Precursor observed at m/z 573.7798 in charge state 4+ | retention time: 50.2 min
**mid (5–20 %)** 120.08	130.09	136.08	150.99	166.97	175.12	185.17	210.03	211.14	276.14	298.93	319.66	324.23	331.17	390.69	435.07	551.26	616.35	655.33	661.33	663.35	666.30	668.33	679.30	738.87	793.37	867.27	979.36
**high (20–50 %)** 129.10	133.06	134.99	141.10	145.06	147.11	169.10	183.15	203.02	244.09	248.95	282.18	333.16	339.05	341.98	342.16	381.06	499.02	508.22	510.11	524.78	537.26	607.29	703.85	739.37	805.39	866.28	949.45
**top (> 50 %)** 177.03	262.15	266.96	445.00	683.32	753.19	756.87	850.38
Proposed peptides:
1. TRHSSNPPLESHVGWVMDSR: fairly high, 90%
Modifications: none; Chemical formula: C97H150N32O31S; Precursor error: +1.5 ppm
Annotated peaks: y1 = 175.12 | y2 = 262.15 | y4 = 508.22 | y5 = 607.29 | y6 = 793.37 | y7 = 850.38 | y8 = 949.45 | y13++ = 756.87 | y14++ = 805.39 | y14+++ = 537.26 | b6 = 683.32 | b6++ = 342.16 | b7++ = 390.69 | b5-H2O = 551.26 | b5-H2O++ = 276.14 | b6-H2O++ = 333.16 | a6 = 655.33 | internal PPLESH = 661.33 | internal PLESHV = 663.35

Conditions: Sampled organism(s): Homo sapiens. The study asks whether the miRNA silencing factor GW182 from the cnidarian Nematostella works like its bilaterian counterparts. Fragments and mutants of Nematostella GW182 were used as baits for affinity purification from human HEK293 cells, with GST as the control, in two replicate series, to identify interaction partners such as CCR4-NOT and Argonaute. Conditions of this sample: strain: HEK293; material: cells; method: affinity purification LC-MS/MS, Q Exactive. The protein sample was treated with trypsin for digestion. Peptides were fragmented with HCD.